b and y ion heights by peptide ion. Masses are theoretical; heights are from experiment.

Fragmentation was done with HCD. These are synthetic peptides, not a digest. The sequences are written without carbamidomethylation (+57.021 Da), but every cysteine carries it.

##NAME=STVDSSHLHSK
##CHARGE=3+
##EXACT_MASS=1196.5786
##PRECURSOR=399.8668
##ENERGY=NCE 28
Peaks
147.1128|77 "y1"
189.0870|31 "b2"
234.1448|30 "y2"
288.1554|7 "b3"
311.1770|11 "y5^2"
354.6930|10 "y6^2"
371.2037|29 "y3"
398.2090|43 "y7^2"
455.7225|100 "y8^2"
484.2878|21 "y4"
505.2567|77 "y9^2"
555.7805|8 "y10^2"
621.3467|16 "y5"
708.3787|15 "y6"
795.4108|29 "y7"
910.4377|46 "y8"

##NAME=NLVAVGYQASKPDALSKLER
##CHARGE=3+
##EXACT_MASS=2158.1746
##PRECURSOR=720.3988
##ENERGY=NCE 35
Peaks
175.1190|54 "y1"
228.1343|93 "b2"
327.2027|65 "b3"
398.2398|24 "b4"
514.7904|7 "y9^2"
578.8379|5 "y10^2"
632.3726|7 "y5"
657.8724|7 "y12^2"
721.9017|9 "y13^2"
803.4334|14 "y14^2"
816.4938|21 "y7"
831.9441|51 "y15^2"
881.4783|42 "y16^2"
916.9969|69 "y17^2"
966.5311|43 "y18^2"
1003.5208|10 "b10"
1028.5735|100 "y9"
1156.6685|12 "y10"
1243.7004|18 "y11"
1314.7375|19 "y12"

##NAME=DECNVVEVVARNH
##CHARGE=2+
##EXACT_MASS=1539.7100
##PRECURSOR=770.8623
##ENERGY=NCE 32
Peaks
156.0768|25 "y1"
245.0768|19 "b2"
270.1197|6 "y2"
405.1075|26 "b3"
412.7223|1 "y7^2"
426.2208|11 "y3"
462.2565|3 "y8^2"
497.2579|29 "y4"
511.7907|1 "y9^2"
519.1504|27 "b4"
568.8122|2 "y10^2"
596.3263|36 "y5"
618.2188|42 "b5"
648.8275|8 "y11^2"
695.3947|35 "y6"
713.3488|3 "y12^2"
717.2872|5 "b6"
824.4373|75 "y7"
846.3298|3 "b7"
923.5057|100 "y8"
945.3982|3 "b8"
1022.5742|16 "y9"
1136.6171|12 "y10"
1271.6049|2 "b11"
1296.6477|2 "y11"
1385.6478|3 "b12"

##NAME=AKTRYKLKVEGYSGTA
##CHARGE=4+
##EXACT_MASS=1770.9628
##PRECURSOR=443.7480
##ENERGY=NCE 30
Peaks
191.1026|31 "y2"
200.1394|10 "b2"
363.5695|10 "b9^3"
374.7269|8 "b6^2"
431.2689|14 "b7^2"
457.2881|9 "b4"
479.9453|23 "b12^3"
495.3164|16 "b8^2"
508.9559|24 "b13^3"
527.9631|35 "b14^3"
544.8506|18 "b9^2"
561.6457|27 "b15^3"
609.3719|14 "b10^2"
620.3515|98 "b5"
637.8826|33 "b11^2"
719.4142|59 "b12^2"
748.4464|14 "b6"
762.9303|25 "b13^2"
791.4410|100 "b14^2"
861.5305|7 "b7"

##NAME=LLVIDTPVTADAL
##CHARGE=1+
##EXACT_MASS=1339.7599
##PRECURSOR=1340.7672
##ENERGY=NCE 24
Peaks
227.1754|1 "b2"
318.1660|1 "y3"
326.2438|5 "b3"
439.3279|3 "b4"
490.2508|5 "y5"
554.3548|4 "b5"
655.4025|29 "b6"
686.3719|100 "y7"
752.4553|5 "b7"
787.4196|18 "y8"
851.5237|32 "b8"
902.4465|7 "y9"
952.5714|14 "b9"
1015.5306|7 "y10"
1023.6085|20 "b10"
1114.5990|4 "y11"
1138.6354|21 "b11"
1209.6725|28 "b12"
1227.6831|1 "y12"

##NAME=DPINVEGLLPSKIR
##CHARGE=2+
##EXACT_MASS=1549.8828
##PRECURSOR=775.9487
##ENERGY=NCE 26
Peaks
175.1190|6 "y1"
213.0870|8 "b2"
288.2030|4 "y2"
326.1711|13 "b3"
440.2140|24 "b4"
503.3300|1 "y4"
506.8111|1 "y9^2"
539.2824|33 "b5"
556.3453|2 "y10^2"
600.3828|48 "y5"
613.3668|21 "y11^2"
668.3250|15 "b6"
669.9088|13 "y12^2"
713.4669|24 "y6"
718.4352|100 "y13^2"
725.3464|4 "b7"
826.5509|8 "y7"
838.4305|12 "b8"
883.5724|46 "y8"
951.5146|12 "b9"
1012.6149|60 "y9"
1111.6833|19 "y10"
1225.7263|30 "y11"
1338.8103|2 "y12"
1376.7784|1 "b13"

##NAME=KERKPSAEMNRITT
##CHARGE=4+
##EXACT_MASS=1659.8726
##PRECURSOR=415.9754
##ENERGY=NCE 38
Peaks
120.0655|100 "y1"
221.1132|16 "y2"
320.2005|7 "b5^2"
363.7165|5 "b6^2"
399.2350|15 "b7^2"
414.2459|28 "b3"
443.2348|62 "b11^3"
463.7563|32 "b8^2"
490.2984|11 "y4"
511.7504|5 "y9^2"
529.2766|15 "b9^2"
542.3409|20 "b4"
586.2980|25 "b10^2"
604.3413|22 "y5"
664.3486|12 "b11^2"
735.3818|5 "y6"
797.4628|3 "b7"

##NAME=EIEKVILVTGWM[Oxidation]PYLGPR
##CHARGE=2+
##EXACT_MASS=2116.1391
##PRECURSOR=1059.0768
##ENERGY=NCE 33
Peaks
175.1190|6 "y1"
243.1339|18 "b2"
272.1717|7 "y2"
329.1932|12 "y3"
372.1765|24 "b3"
442.2773|3 "y4"
500.2715|35 "b4"
599.3399|100 "b5"
702.3933|44 "y6"
712.4240|59 "b6"
825.5081|23 "b7"
849.4287|16 "y7"
873.4922|4 "y15^2"
924.5764|16 "b8"
1025.6241|5 "b9"
1035.5081|16 "y8"
1092.5295|47 "y9"
1193.5771|80 "y10"
1292.6456|50 "y11"
1405.7296|42 "y12"
1518.8137|35 "y13"
1617.8822|11 "y14"

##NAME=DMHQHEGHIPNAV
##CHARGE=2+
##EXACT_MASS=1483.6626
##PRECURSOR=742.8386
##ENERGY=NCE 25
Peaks
303.1663|2 "y3"
384.1336|7 "b3"
400.2191|100 "y4"
486.6907|6 "b8^2"
512.1922|7 "b4"
513.3031|8 "y5"
543.2327|8 "b9^2"
591.7591|4 "b10^2"
619.8049|15 "y11^2"
648.7806|15 "b11^2"
684.2991|39 "b12^2"
685.3251|10 "y12^2"
707.3835|4 "y7"
778.2937|6 "b6"
835.3152|2 "b7"
836.4261|3 "y8"
972.3741|20 "b8"
973.4850|4 "y9"
1085.4581|72 "b9"
1101.5436|3 "y10"

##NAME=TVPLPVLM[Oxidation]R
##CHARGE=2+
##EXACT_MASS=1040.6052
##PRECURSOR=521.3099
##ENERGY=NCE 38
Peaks
175.1190|14 "y1"
201.1234|17 "b2"
298.1761|3 "b3"
316.1834|49 "y5^2"
372.7255|2 "y6^2"
435.2384|13 "y3"
534.3068|10 "y4"
631.3596|100 "y5"
744.4437|4 "y6"
841.4964|22 "y7"

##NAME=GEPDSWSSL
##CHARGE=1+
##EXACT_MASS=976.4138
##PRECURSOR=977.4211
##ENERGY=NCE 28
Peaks
187.0713|2 "b2"
219.1339|3 "y2"
284.1241|2 "b3"
306.1660|4 "y3"
399.1510|2 "b4"
492.2453|11 "y4"
672.2624|31 "b6"
759.2944|18 "b7"
791.3570|100 "y7"
846.3264|8 "b8"
920.3996|1 "y8"

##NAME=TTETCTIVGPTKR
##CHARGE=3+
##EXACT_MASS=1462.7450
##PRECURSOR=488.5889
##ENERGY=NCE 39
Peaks
175.1190|22 "y1"
203.1026|24 "b2"
251.1608|10 "y4^2"
279.6715|11 "y5^2"
303.2139|6 "y2"
329.2057|7 "y6^2"
332.1452|6 "b3"
404.2616|6 "y3"
433.1929|5 "b4"
501.3144|25 "y4"
516.2869|5 "y9^2"
558.3358|100 "y5"
566.8108|3 "y10^2"
657.4042|94 "y6"
770.4883|26 "y7"
871.5359|27 "y8"
1031.5667|6 "y9"